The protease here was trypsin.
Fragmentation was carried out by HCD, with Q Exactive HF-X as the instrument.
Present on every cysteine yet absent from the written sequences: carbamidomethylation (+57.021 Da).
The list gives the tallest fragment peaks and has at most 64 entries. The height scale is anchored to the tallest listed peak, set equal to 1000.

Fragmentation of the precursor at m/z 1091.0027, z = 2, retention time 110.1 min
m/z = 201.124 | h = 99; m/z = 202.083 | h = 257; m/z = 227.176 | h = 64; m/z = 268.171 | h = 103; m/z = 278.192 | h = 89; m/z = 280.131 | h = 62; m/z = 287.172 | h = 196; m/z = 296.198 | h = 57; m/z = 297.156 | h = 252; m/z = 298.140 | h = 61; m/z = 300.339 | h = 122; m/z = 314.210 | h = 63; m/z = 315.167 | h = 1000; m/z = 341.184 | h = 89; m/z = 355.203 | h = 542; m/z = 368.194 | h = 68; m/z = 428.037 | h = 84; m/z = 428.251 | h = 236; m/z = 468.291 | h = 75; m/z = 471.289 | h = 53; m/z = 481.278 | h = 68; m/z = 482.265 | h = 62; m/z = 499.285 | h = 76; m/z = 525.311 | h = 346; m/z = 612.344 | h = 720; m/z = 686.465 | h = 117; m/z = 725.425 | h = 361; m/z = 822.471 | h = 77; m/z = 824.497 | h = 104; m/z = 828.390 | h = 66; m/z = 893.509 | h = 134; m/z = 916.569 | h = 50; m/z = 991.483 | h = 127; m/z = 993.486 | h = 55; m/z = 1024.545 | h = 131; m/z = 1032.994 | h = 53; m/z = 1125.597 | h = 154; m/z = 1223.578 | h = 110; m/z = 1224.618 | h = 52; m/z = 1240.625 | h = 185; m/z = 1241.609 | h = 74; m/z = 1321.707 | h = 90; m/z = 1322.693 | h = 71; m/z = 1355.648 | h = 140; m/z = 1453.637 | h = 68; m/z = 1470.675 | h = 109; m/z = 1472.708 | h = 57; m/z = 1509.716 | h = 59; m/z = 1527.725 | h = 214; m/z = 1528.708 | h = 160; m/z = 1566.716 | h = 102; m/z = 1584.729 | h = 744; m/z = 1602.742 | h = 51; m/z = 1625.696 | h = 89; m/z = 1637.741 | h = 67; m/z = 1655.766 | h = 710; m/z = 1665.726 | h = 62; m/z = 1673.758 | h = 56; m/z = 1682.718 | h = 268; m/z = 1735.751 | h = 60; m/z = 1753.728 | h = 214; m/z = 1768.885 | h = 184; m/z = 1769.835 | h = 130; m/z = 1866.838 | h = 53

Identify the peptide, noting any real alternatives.
NSLLAGGDDDTMS(+79.97)VISGISSR(+6.02) - very strong

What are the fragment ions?
- 201.124: int SL
- 202.083: b2
- 227.176: int LL
- 268.171: y2
- 287.172: a3
- 296.198: int SLL-H2O
- 297.156: b3-H2O
- 298.140: b3-NH3
- 314.210: int SLL
- 315.167: b3
- 355.203: y3
- 428.251: b4
- 468.291: y4
- 481.278: b5-H2O
- 482.265: b5-NH3
- 499.285: b5
- 525.311: y5
- 612.344: y6
- 725.425: y7
- 824.497: y8
- 828.390: y17-H3PO4 2+
- 893.509: y9-H3PO4
- 991.483: y9
- 1024.545: y10-H3PO4
- 1125.597: y11-H3PO4
- 1223.578: y11
- 1240.625: y12-H3PO4
- 1355.648: y13-H3PO4
- 1453.637: y13
- 1470.675: y14-H3PO4
- 1527.725: y15-H3PO4
- 1584.729: y16-H3PO4
- 1625.696: y15
- 1655.766: y17-H3PO4
- 1682.718: y16
- 1735.751: y17-H2O
- 1753.728: y17
- 1866.838: y18

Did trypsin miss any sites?
Zero missed sites.

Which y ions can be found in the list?
y2, y3, y4, y5, y6, y7, y8, y9, y11, y13, y15, y16, y17 and y18.

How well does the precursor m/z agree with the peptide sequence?
The mass error is +6.6 ppm, as the calculated m/z is 1090.9955.

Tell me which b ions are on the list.
b2, b3, b4 and b5.